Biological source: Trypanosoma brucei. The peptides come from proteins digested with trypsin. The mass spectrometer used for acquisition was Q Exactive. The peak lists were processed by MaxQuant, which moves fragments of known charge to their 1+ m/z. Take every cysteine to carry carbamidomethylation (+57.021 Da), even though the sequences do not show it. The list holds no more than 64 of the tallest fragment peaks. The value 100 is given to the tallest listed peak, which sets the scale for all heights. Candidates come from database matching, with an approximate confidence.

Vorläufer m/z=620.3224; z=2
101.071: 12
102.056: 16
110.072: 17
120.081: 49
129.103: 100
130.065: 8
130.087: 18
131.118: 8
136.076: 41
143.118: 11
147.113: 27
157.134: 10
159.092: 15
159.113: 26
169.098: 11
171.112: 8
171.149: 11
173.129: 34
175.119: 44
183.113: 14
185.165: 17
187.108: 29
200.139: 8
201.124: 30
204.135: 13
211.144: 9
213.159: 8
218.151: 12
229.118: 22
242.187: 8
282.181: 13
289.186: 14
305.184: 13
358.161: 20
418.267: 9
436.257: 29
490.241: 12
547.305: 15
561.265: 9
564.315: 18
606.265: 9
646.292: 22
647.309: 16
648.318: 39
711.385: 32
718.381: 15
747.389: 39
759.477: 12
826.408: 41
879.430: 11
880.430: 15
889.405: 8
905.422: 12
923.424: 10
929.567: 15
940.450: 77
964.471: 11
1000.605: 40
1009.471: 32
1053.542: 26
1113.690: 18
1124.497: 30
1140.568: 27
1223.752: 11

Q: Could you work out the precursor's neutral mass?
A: The calculation (m/z − 1.00728) × 2 returns 1238.630 Da.

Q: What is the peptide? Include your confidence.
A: VSLNDFQFAAK, 99%

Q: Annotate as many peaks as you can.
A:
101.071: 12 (immonium Q)
102.056: 16 (?)
110.072: 17 (?)
120.081: 49 (immonium F)
129.103: 100 (y1-H2O)
130.065: 8 (?)
130.087: 18 (y1-NH3)
131.118: 8 (?)
136.076: 41 (?)
143.118: 11 (?)
147.113: 27 (y1)
157.134: 10 (?)
159.092: 15 (?)
159.113: 26 (a2)
169.098: 11 (b2-H2O)
171.112: 8 (?)
171.149: 11 (?)
173.129: 34 (?)
175.119: 44 (?)
183.113: 14 (?)
185.165: 17 (?)
187.108: 29 (b2)
200.139: 8 (y2-H2O)
201.124: 30 (y2-NH3)
204.135: 13 (?)
211.144: 9 (?)
213.159: 8 (?)
218.151: 12 (y2)
229.118: 22 (?)
242.187: 8 (?)
282.181: 13 (b3-H2O)
289.186: 14 (y3)
305.184: 13 (?)
358.161: 20 (?)
418.267: 9 (?)
436.257: 29 (y4)
490.241: 12 (?)
547.305: 15 (?)
561.265: 9 (?)
564.315: 18 (y5)
606.265: 9 (?)
646.292: 22 (?)
647.309: 16 (?)
648.318: 39 (?)
711.385: 32 (y6)
718.381: 15 (?)
747.389: 39 (?)
759.477: 12 (?)
826.408: 41 (y7)
879.430: 11 (?)
880.430: 15 (?)
889.405: 8 (?)
905.422: 12 (?)
923.424: 10 (y8-NH3)
929.567: 15 (?)
940.450: 77 (y8)
964.471: 11 (?)
1000.605: 40 (?)
1009.471: 32 (?)
1053.542: 26 (y9)
1113.690: 18 (?)
1124.497: 30 (?)
1140.568: 27 (y10)
1223.752: 11 (?)

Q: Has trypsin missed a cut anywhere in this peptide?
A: No missed cleavages.

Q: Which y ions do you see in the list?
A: y1, y2, y3, y4, y5, y6, y7, y8, y9 and y10.